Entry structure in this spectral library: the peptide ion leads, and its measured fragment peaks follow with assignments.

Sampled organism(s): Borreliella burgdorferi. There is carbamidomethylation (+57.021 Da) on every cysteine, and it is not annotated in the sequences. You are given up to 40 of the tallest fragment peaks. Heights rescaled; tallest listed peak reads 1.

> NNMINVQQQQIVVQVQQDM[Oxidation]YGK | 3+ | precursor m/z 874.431
120.081 ... 0.32
129.102 ... 0.71 y1-H2O
136.076 ... 0.78 imm. Y
147.113 ... 0.35 y1
178.209 ... 0.61
228.134 ... 0.53 internal-IN
229.093 ... 0.98 b2
240.098 ... 0.30
257.125 ... 0.37 internal-QQ
278.114 ... 0.28
335.136 ... 0.56
360.134 ... 1.00 b3
367.198 ... 0.25 y3
368.157 ... 0.23
389.182 ... 0.27
473.218 ... 0.36 b4
686.328 ... 0.46 b6
749.401 ... 0.25
757.319 ... 0.35 y6
868.353 ... 0.33 y7-NH3
885.379 ... 0.50 y7
910.341 ... 0.32
920.450 ... 0.29 y8-CH4SO
984.447 ... 0.59 y8
1039.384 ... 0.36
1048.509 ... 0.24 y9-CH4SO
1053.496 ... 0.24
1095.481 ... 0.35 y9-NH3
1112.508 ... 0.47 y9
1123.091 ... 0.38
1140.530 ... 0.26
1147.577 ... 0.49 y10-CH4SO
1150.422 ... 0.24
1167.443 ... 0.32
1198.569 ... 0.27 b10
1211.573 ... 0.64 y10
1246.642 ... 0.33 y11-CH4SO
1310.643 ... 0.51 y11
1314.511 ... 0.86
1470.594 ... 0.24
Match confidence: almost certain, 99%

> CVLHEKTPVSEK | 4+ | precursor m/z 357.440
110.071 ... 0.31 imm. H
116.017 ... 0.08
129.102 ... 0.57 y1-H2O
130.086 ... 0.53 y1-NH3
133.043 ... 0.23 a1
147.113 ... 0.72 y1
169.134 ... 0.19
185.165 ... 0.10
189.087 ... 0.28 internal-SE-CO
215.085 ... 0.49
217.082 ... 0.15 internal-SE
232.112 ... 0.67 a2
240.135 ... 0.22
251.151 ... 0.22 internal-LH
258.145 ... 0.31 y2-H2O
260.107 ... 0.19 b2
267.109 ... 0.13 internal-HE
276.156 ... 0.16 y2
280.159 ... 0.11 y5²⁺
286.140 ... 0.11
287.007 ... 0.09
332.694 ... 0.11
339.701 ... 0.09
363.188 ... 1.00 y3
380.193 ... 0.14 internal-LHE
389.236 ... 0.11
395.193 ... 0.10
425.717 ... 0.08 b7-H2O²⁺
426.210 ... 0.15 b7-NH3²⁺
460.231 ... 0.08
462.256 ... 0.19 y4
473.284 ... 0.14
493.224 ... 0.11
547.300 ... 0.10
559.310 ... 0.20 y5
573.315 ... 0.10
602.327 ... 0.17
609.337 ... 0.12
622.268 ... 0.10
639.294 ... 0.11 b5
Match confidence: almost certain, 99%